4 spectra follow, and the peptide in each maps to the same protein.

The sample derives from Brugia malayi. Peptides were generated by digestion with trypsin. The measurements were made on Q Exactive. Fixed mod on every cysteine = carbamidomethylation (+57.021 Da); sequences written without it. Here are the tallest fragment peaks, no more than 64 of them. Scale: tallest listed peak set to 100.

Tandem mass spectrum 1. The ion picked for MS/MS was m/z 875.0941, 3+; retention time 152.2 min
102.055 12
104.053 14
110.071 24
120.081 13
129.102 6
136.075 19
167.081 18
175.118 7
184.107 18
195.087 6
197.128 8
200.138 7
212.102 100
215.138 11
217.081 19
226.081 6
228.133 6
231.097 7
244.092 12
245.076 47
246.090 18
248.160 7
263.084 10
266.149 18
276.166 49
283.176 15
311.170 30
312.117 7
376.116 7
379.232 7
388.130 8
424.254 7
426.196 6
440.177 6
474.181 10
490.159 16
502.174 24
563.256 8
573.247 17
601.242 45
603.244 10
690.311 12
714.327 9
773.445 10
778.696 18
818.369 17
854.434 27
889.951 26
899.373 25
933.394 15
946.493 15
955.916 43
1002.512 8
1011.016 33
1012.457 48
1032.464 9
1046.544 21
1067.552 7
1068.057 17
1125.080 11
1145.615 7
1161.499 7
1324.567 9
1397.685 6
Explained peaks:
276.166 y2
245.076 b2
1011.016 y19++
311.170 int. PNV
854.434 y16++
889.951 y17++
899.373 b8-NH3
110.071 imm H
1046.544 y10
217.081 a2
490.159 b4
946.493 y18++
104.053 imm M
102.055 imm E
603.244 b5
773.445 y7
1324.567 b12-NH3
563.256 int. PNVDH
1145.615 y11
175.118 y1
376.116 b3
1067.552 y20++
1397.685 y13
426.196 int. PNVD
Top candidate: DEMNIEIAPNVDHVSADVLIGDTR [99%]

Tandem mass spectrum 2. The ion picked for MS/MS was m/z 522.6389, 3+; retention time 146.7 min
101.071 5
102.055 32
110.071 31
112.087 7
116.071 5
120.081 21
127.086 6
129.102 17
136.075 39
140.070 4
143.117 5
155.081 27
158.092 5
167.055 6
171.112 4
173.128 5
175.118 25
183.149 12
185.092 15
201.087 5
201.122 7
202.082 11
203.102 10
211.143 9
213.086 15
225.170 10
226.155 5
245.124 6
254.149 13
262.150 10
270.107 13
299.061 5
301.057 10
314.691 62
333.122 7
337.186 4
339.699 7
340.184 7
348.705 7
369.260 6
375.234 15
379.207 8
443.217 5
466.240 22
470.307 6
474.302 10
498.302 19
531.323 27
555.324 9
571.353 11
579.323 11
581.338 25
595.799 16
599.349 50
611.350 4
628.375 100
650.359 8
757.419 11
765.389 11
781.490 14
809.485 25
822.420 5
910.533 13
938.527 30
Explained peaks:
628.375 y6
314.691 y6++
599.349 b5
102.055 imm E
938.527 b8
155.081 int. PG
531.323 y5
175.118 y1
581.338 b5-H2O
809.485 b7
498.302 b4
375.234 y3
781.490 a7
254.149 int. PGV
910.533 a8
183.149 int. PL-CO
757.419 y7
571.353 a5
262.150 y2
474.302 y4
211.143 int. PL
112.087 imm R-NH3
340.184 int. PLE
339.699 b6-H2O++
348.705 b6++
201.122 int. IS
245.124 y2-NH3
470.307 a4
369.260 b3
127.086 b2-NH3++
158.092 y1-NH3
173.128 int. IS-CO
611.350 y6-NH3
Top candidate: RIVETPLEPGVISR [99%]
Probably co-isolated: SNMAVAEVDALSGFR (3+), giving b2 202.082, b3 333.122, y3 379.207, y4 466.240, y5 579.323, y6 650.359, y7 765.389

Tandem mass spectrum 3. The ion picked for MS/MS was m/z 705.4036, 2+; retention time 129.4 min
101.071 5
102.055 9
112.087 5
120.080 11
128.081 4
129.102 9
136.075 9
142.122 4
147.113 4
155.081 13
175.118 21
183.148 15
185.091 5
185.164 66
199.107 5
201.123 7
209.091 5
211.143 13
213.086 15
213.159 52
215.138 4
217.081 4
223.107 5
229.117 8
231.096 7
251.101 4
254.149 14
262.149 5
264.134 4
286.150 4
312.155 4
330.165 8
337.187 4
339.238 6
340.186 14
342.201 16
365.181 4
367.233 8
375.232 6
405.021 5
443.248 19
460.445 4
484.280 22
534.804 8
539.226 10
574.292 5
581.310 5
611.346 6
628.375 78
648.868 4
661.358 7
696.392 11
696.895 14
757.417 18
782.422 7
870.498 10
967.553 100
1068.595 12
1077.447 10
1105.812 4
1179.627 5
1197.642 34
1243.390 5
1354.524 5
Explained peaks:
967.553 y9
628.375 y6
185.164 a2
213.159 b2
1197.642 y11
484.280 y9++
175.118 y1
443.248 b4
757.417 y7
342.201 b3
213.086 int. ET-H2O
183.148 int. PL-CO
696.895 precursor-H2O++ iso1
254.149 int. PGV
340.186 int. PLE
155.081 int. PG
211.143 int. PL
1068.595 y10
696.392 precursor-H2O++
870.498 y8
102.055 imm E
229.117 int. VE
534.804 y10++
330.165 int. VET
367.233 int. PGVI
231.096 int. ET
782.422 b7
201.123 int. IS
611.346 y6-NH3
375.232 y3
112.087 imm R-NH3
199.107 int. TP
262.149 y2
1179.627 y11-H2O
312.155 int. VET-H2O
Top candidate: IVETPLEPGVISR [99%]

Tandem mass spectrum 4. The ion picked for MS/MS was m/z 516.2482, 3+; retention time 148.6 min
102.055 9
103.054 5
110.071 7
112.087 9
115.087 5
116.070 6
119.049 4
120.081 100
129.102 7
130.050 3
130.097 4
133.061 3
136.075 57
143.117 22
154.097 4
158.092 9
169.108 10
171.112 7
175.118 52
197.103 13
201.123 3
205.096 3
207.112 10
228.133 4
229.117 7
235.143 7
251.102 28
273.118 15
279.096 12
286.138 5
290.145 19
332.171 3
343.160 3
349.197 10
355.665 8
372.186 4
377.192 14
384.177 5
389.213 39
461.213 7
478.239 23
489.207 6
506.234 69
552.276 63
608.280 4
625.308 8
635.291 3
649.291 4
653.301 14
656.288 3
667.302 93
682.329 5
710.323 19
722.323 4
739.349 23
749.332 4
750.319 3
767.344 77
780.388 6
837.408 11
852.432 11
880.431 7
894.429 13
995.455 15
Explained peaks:
120.081 imm F
667.302 y5
767.344 b7
506.234 b4
552.276 y4
136.075 imm Y
175.118 y1
389.213 y3
251.102 int. DY-CO
478.239 a4
739.349 a7
143.117 int. GL-CO
710.323 b6
290.145 y2
995.455 b9
273.118 y2-NH3
377.192 b3
653.301 b5
894.429 y8
197.103 b2-NH3
279.096 int. DY
852.432 a8
837.408 y7
349.197 a3
112.087 imm R-NH3
158.092 y1-NH3
102.055 imm E
625.308 a5
355.665 b6++
229.117 int. LD
171.112 int. GL
880.431 b8
489.207 b4-NH3
780.388 y6
682.329 a6
286.138 int. GLD
384.177 b7++
749.332 b7-H2O
649.291 y5-H2O
228.133 int. GGL
372.186 y3-NH3
205.096 int. FG
750.319 b7-NH3
201.123 int. LD-CO
635.291 b5-H2O
343.160 int. GGLD
Top candidate: RGYEFGGLDYVDR [99%]

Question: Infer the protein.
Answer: BMA-PQN-22 (Bma-pqn-22, A0A4E9ETY6).

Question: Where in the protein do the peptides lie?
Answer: RGYEFGGLDYVDR (129-141), DEMNIEIAPNVDHVSADVLIGDTR (214-237), RIVETPLEPGVISR (742-755), IVETPLEPGVISR (743-755).

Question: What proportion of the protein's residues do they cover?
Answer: That is 51 of 778 residues, so 7%.